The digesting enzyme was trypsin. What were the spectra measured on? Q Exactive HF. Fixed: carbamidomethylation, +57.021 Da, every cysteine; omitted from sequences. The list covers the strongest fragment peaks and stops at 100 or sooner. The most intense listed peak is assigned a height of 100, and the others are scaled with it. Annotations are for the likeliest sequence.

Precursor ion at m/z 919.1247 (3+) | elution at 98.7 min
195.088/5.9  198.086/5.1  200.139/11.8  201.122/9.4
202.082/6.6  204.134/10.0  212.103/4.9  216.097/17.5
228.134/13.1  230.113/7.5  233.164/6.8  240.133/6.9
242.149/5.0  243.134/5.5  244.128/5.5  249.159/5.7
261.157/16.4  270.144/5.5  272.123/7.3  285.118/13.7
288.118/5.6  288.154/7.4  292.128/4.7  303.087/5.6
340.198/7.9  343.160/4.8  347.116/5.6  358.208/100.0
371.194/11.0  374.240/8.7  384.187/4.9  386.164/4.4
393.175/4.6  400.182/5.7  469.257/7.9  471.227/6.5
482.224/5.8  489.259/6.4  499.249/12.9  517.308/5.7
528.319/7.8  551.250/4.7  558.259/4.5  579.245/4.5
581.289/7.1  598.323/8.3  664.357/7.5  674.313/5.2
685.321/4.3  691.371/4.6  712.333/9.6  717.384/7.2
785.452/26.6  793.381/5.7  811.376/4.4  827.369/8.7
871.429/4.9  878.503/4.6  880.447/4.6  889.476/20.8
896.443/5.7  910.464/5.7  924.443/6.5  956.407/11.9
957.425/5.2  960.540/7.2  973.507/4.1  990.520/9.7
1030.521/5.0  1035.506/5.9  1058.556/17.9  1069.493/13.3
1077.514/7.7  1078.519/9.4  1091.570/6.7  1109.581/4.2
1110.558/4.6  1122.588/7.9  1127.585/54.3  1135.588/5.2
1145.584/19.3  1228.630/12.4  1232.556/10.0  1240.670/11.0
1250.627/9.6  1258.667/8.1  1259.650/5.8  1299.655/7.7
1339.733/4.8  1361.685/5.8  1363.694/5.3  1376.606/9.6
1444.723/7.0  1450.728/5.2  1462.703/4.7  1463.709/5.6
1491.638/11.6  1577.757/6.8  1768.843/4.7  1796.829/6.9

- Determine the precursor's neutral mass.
  2754.352 Da, found by subtracting 1.00728 from the m/z and multiplying the difference by 3.

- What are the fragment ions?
  int GGT-H2O = 198.086, y2 = 204.134, int PGG = 212.103, int GGT = 216.097, int LGG = 228.134, y3-NH3 = 244.128, y3 = 261.157, b3-H2O = 270.144, b3 = 288.154, y4-H2O = 340.198, y4 = 358.208, b4-H2O = 384.187, b5-H2O = 471.227, y6 = 528.319, y7 = 691.371, y9 = 889.476, y17++ = 896.443, y10-NH3 = 973.507, y10 = 990.520, y21++ = 1077.514, y11 = 1091.570, y12 = 1228.630, y13 = 1299.655, y14-H2O = 1444.723, y14 = 1462.703, y14 isotope = 1463.709, y15 = 1577.757

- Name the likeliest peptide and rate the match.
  {"SVTNSLGGTFTLDYAHTTPTYGLPGGK": "secure"}

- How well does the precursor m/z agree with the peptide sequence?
  Error +0.8 ppm vs. calculated m/z 919.1240.